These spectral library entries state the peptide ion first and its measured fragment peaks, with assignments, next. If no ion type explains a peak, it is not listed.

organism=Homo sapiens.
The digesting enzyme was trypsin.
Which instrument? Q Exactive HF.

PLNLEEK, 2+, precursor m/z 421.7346
70.07 ... 100 [imm. P] | 84.04 ... 4 [imm. E-H2O] | 84.08 ... 22 [imm. K-NH3] |
86.10 ... 39 [imm. L/I] | 101.11 ... 2 [imm. K] | 102.06 ... 5 [imm. E] |
129.10 ... 21 [y1-H2O] | 130.09 ... 11 [y1-NH3] | 147.11 ... 15 [y1] |
183.15 ... 24 [a2] | 200.14 ... 4 [internal LN-CO] | 211.14 ... 6 [b2] |
215.14 ... 2 [internal LE-CO] | 228.13 ... 8 [internal LN] | 243.13 ... 2 [internal LE] |
258.14 ... 7 [y2-H2O] | 276.16 ... 5 [y2] | 325.19 ... 5 [b3] |
341.22 ... 4 [internal LNL] | 357.18 ... 3 [internal NLE] | 387.19 ... 4 [y3-H2O] |
405.20 ... 3 [y3] | 438.27 ... 1 [b4] | 486.22 ... 2 [internal NLEE] |
518.28 ... 2 [y4] | 615.29 ... 2 [y5-NH3] | 632.32 ... 7 [y5] |
745.41 ... 5 [y6]
P(correct): 0.99